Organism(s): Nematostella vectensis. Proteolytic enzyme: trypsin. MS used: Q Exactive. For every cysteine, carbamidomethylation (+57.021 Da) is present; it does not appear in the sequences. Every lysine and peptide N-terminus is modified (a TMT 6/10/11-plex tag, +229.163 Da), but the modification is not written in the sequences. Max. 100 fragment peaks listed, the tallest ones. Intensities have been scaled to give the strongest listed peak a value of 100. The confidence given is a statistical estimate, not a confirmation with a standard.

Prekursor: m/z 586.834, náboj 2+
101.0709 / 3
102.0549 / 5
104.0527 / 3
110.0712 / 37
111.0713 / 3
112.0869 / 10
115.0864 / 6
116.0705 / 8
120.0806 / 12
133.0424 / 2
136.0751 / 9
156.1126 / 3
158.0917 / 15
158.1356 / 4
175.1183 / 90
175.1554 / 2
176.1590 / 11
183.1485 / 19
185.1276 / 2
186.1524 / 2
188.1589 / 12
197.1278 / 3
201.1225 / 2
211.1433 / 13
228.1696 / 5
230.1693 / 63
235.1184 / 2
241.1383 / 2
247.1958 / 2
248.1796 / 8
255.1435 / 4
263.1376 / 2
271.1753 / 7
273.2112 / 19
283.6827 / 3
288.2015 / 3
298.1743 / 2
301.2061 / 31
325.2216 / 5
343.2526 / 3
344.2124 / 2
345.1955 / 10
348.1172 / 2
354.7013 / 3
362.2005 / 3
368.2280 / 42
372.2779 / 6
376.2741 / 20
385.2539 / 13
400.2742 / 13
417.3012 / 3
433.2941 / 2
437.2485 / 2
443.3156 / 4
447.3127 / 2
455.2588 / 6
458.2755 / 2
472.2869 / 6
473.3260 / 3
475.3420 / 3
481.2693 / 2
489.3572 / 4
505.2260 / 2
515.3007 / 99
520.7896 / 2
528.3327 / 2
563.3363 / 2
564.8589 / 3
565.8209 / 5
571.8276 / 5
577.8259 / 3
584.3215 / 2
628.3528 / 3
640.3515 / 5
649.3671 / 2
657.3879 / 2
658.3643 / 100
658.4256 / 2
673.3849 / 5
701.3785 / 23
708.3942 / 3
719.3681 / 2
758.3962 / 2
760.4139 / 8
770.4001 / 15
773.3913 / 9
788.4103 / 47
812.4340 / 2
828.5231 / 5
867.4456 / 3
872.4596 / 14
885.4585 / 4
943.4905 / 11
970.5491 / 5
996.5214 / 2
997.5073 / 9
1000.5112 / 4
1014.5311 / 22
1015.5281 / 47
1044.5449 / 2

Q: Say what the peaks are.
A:
175.12,y1 +R
288.20,y2 +L
385.25,y3 +P
472.29,y4 +S
658.36,y5 +W
773.39,y6 +D
872.46,y7 +V
301.21,b1 +A
400.27,b2 +V
515.30,b3 +D
701.38,b4 +W
788.41,b5 +S
885.46,b6 +P
158.09,y1-NH3
271.18,y2-NH3
368.23,y3-NH3
455.26,y4-NH3
640.35,y5-H2O
770.40,b5-H2O
867.45,b6-H2O
273.21,a1
372.28,a2
673.38,a4
760.41,a5
577.83,precursor-H2O^2
183.15,PL-CO internal
211.14,PL internal
298.17,SPL internal
112.09,imm. R-NH3
230.17,intact tag

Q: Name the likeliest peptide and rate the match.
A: AVDWSPLR
Match confidence: confident

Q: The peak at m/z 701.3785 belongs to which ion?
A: What appears at m/z 701.3785 is b4, namely the first 4 residues (AVDW), charge 1+.

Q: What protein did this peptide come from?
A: Sushi, von Willebrand factor type A, EGF and pentraxin domain-containing protein 1 (NEMVEDRAFT_v1g79796, A7RFK1), residues 854 to 861.